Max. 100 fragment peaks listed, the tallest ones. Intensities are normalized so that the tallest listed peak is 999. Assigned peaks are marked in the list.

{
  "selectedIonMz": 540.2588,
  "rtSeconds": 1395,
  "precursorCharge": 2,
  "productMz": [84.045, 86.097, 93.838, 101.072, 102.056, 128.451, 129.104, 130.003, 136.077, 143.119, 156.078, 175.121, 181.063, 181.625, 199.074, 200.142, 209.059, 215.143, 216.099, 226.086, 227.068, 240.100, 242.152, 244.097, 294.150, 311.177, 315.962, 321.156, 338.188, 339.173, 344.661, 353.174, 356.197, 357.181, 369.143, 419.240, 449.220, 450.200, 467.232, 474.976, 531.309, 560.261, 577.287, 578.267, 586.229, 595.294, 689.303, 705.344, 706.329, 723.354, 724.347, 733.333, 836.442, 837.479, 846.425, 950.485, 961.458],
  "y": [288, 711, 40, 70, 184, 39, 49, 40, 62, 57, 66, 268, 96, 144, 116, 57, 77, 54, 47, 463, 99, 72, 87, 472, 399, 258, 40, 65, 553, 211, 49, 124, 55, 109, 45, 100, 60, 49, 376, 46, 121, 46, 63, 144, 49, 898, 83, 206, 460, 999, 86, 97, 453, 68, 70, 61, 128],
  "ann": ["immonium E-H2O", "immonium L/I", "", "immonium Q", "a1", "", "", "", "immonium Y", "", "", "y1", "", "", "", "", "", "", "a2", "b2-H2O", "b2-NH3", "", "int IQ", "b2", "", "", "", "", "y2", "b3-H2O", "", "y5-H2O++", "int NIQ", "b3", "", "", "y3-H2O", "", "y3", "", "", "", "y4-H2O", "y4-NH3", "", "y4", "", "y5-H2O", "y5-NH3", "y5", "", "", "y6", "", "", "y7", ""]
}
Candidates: {"ENIQQEYR": "99%"}
Precursor error: -1.2 ppm
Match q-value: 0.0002
Species: Arabidopsis thaliana

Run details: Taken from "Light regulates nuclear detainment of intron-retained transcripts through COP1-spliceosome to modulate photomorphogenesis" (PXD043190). The sample is from Arabidopsis thaliana. Digestion was done with trypsin. The measurements used Orbitrap Fusion as the mass spectrometer and HCD for fragmentation.